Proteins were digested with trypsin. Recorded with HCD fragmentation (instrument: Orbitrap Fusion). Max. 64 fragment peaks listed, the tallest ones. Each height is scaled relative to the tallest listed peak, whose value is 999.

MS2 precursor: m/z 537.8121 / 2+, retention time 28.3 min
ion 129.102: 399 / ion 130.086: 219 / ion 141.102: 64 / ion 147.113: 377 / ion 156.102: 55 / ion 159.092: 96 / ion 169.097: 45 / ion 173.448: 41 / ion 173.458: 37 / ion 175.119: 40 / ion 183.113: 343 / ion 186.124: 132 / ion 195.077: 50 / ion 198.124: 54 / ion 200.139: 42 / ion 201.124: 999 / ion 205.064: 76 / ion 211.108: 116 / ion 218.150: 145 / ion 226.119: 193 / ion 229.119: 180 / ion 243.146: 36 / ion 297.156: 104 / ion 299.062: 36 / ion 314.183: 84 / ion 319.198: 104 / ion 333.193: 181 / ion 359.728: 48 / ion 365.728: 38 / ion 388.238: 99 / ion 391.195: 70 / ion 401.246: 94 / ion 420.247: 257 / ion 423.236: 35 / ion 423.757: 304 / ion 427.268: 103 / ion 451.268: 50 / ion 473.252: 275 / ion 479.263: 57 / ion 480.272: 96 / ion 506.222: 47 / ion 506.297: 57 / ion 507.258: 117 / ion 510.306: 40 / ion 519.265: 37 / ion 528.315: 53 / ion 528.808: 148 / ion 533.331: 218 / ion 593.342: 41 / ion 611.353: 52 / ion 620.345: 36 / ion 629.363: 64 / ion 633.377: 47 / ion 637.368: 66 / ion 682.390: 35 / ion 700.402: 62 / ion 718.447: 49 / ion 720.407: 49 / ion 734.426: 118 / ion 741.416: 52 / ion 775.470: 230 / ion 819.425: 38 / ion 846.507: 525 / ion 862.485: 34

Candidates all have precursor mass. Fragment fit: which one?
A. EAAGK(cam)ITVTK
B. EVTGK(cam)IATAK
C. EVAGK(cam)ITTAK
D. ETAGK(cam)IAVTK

Answer: C (EVAGK(cam)ITTAK).

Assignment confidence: 90%
Marked peaks:
ion	m/z
a2	201.124
y8	846.507
y1-H2O	129.102
y1	147.113
y8^2	423.757
y4	420.247
y7	775.470
y1-NH3	130.086
y5	533.331
b2	229.119
precursor-H2O^2	528.808
y2	218.150
b2-H2O	211.108
y3	319.198
int AGK(cam)I	427.268
y7^2	388.238
int AGK(cam)	314.183
b6-H2O	637.368
y6	718.447
y6^2	359.728
y2-H2O	200.139
int GK(cam)	243.146